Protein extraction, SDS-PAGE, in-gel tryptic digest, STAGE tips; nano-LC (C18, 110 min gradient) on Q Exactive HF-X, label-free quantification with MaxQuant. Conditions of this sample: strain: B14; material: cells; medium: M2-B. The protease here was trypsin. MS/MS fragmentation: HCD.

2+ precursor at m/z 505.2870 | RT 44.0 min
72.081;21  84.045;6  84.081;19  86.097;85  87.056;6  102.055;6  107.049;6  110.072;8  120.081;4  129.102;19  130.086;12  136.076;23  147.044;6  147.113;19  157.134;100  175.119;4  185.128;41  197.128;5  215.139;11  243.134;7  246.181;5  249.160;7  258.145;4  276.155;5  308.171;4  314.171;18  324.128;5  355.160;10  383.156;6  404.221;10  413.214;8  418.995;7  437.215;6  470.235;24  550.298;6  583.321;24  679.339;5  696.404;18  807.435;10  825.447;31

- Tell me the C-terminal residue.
  K, lysine.

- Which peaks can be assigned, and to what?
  [(147.113, "y1"), (276.155, "y2"), (413.214, "y3"), (470.235, "y4"), (583.321, "y5"), (696.404, "y6"), (825.447, "y7"), (185.128, "b2"), (314.171, "b3"), (129.102, "y1-18"), (130.086, "y1-17"), (258.145, "y2-18"), (807.435, "y7-18"), (404.221, "y7-18^2"), (157.134, "a2"), (215.139, "IE-28 internal"), (243.134, "IE internal"), (308.171, "LGH internal"), (324.128, "GHE internal"), (437.215, "LGHE internal"), (84.045, "imm E-18"), (84.081, "imm K-17"), (86.097, "imm L/I"), (102.055, "imm E"), (110.072, "imm H")]

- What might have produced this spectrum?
  AIEILGHEK
How sure: confident, 99%